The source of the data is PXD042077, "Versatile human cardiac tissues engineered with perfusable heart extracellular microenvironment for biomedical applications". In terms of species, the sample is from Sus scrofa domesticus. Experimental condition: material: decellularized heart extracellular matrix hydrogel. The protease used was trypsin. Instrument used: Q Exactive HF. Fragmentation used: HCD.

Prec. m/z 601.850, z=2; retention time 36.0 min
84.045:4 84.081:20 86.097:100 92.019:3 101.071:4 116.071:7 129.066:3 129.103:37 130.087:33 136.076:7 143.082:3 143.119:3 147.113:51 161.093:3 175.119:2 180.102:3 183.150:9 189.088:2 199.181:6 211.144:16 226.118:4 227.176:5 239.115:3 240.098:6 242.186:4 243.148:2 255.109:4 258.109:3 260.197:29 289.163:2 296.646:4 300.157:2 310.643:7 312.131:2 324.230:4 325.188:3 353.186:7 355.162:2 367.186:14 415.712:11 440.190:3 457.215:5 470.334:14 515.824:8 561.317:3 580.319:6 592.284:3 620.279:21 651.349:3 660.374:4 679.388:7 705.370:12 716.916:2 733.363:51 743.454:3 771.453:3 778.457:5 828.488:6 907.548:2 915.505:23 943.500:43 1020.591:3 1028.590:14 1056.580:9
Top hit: [Carbamidomethyl]-DRQYLPLIK
Assignment confidence: medium
Lower-ranked matches: D[Carbamidomethyl]RQYLPLIK (very low)
The site of the modification is ambiguous.
Neutral mass: 1201.685 Da
Annotated peaks (top candidate): 84.05 -> Q-NH3 immonium | 84.08 -> K-NH3 immonium | 86.10 -> L/I immonium | 101.07 -> Q immonium | 129.10 -> y1-H2O | 130.09 -> y1-NH3 | 136.08 -> Y immonium | 147.11 -> y1 | 183.15 -> int(LP-CO) | 199.18 -> int(LI-CO) | 211.14 -> int(LP) | 227.18 -> int(LI) | 242.19 -> y2-H2O | 260.20 -> y2 | 310.64 -> b4^2 | 312.13 -> b2-NH3 | 324.23 -> int(LPL) | 367.19 -> b5^2 | 415.71 -> b6^2 | 440.19 -> b3-NH3 | 457.22 -> b3 | 470.33 -> y4 | 515.82 -> y8^2 | 561.32 -> int(RQYL) | 592.28 -> a4 | 620.28 -> b4 | 705.37 -> a5 | 733.36 -> b5 | 915.51 -> a7 | 943.50 -> b7 | 1028.59 -> a8 | 1056.58 -> b8